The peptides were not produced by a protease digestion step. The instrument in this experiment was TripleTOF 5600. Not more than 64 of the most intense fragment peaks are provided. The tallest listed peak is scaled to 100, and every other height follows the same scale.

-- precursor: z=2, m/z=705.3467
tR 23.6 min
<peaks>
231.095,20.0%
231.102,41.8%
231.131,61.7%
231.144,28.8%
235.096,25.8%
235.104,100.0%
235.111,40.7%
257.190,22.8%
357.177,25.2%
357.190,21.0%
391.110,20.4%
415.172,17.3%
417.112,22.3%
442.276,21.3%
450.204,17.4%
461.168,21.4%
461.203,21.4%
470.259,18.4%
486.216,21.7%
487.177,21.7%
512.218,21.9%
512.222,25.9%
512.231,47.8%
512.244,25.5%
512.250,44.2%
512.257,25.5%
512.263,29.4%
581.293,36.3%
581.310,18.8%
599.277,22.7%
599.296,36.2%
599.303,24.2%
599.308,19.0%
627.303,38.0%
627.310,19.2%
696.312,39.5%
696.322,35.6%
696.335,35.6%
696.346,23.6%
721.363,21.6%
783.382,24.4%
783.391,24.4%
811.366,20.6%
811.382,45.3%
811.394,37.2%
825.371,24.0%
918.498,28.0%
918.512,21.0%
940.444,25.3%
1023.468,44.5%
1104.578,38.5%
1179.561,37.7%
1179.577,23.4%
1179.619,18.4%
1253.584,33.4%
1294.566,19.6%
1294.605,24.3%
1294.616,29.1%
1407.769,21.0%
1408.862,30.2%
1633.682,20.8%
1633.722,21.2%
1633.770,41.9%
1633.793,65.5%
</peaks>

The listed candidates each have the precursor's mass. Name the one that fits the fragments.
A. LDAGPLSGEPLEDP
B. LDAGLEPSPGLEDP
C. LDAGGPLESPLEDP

Option B. Matched b and y ions by option: 4 for A, 11 for B and 4 for C.

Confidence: 99%
Matched peaks: 231.095 (y2), 627.303 (y6), 811.382 (y8), 940.444 (y9), 357.177 (b4), 470.259 (b5), 599.303 (b6), 696.346 (b7), 783.391 (b8), 1179.577 (b12), 1294.616 (b13), 512.231 (y5-H2O), 696.322 (y7-H2O), 581.293 (b6-H2O), 696.335 (p-H2O 2+)